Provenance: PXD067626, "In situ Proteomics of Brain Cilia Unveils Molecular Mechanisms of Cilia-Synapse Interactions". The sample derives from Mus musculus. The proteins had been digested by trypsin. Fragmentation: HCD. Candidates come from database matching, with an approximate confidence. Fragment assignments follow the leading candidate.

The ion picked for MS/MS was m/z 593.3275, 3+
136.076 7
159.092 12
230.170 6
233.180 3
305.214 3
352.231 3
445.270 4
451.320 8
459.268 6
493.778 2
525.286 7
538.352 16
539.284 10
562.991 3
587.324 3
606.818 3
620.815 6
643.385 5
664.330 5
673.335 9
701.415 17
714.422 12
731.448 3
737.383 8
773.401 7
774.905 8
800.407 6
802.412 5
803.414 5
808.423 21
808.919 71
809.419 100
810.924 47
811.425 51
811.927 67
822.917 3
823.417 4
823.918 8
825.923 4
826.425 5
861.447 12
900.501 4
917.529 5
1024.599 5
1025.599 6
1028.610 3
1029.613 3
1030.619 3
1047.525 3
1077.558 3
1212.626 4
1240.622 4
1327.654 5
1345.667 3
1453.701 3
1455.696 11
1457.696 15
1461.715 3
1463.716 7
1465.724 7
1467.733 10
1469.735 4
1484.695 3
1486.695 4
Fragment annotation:
y1: 451.320
y2: 538.352
y3: 701.415
y4: 861.447
y5: 1047.525
b4: 731.448
b5: 917.529
b5^2+: 459.268
b6: 1077.558
b6^2+: 539.284
b7: 1240.622
b7^2+: 620.815
b8: 1327.654
b8^2+: 664.330
b3-17: 643.385
b4-17: 714.422
b5-17: 900.501
a7: 1212.626
precursor-18^3+: 587.324
imm Y: 136.076
imm W: 159.092
tag ion: 305.214
Possible sequences:
1. (+304.21)-RAQAWC(+57.02)YSK(+304.21), 99%
Mods: a TMTpro tag on the N-terminus, carbamidomethylation on C6 and a TMTpro tag on K9
Monoisotopic mass: 1776.9591 Da
Precursor error: +0.9 ppm
Bond coverage: 5 of 8
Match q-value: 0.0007
Source protein: Ras-related protein Rab-7a (Rab7a, P51150)
Measured neutral mass: 1776.961 Da
Residues whose order the peaks leave open: R1-A4